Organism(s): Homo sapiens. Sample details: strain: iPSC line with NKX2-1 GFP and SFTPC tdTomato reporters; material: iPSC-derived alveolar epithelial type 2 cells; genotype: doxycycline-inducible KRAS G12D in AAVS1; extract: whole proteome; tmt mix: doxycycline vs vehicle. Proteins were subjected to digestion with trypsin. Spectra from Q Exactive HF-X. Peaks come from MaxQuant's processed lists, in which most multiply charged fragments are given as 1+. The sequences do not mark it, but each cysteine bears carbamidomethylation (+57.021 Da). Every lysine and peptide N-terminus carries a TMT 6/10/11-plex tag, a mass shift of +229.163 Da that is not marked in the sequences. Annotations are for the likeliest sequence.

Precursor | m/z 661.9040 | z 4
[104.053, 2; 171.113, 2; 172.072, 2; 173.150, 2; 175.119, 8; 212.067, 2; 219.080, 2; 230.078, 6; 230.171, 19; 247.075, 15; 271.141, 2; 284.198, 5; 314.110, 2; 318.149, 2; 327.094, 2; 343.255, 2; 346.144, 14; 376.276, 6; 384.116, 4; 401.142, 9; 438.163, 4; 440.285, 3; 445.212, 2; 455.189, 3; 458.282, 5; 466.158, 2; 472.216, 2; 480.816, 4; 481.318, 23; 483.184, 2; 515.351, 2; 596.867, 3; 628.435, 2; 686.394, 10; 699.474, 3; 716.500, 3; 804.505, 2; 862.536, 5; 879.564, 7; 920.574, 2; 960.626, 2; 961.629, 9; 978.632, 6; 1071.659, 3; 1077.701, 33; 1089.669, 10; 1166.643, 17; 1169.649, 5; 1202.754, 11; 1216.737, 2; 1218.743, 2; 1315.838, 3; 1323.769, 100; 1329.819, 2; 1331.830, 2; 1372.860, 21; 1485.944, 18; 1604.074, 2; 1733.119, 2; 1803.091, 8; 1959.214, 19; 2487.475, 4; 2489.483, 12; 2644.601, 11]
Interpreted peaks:
376.276 y1
1604.074 y8
1733.119 y9
1959.214 y11
343.255 b1
458.282 b2
686.394 b4
2644.601 parent
230.171 tag ion
Proposed sequence: IDIDPEETVKALKEK
Confidence: 90%
Monoisotopic mass: 2643.5870 Da
Precursor mass error: -0.0 ppm
Explained intensity: 15%
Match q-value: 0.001
Protein: UV excision repair protein RAD23 homolog B (RAD23B, P54727)
Observed mass: 2643.587 Da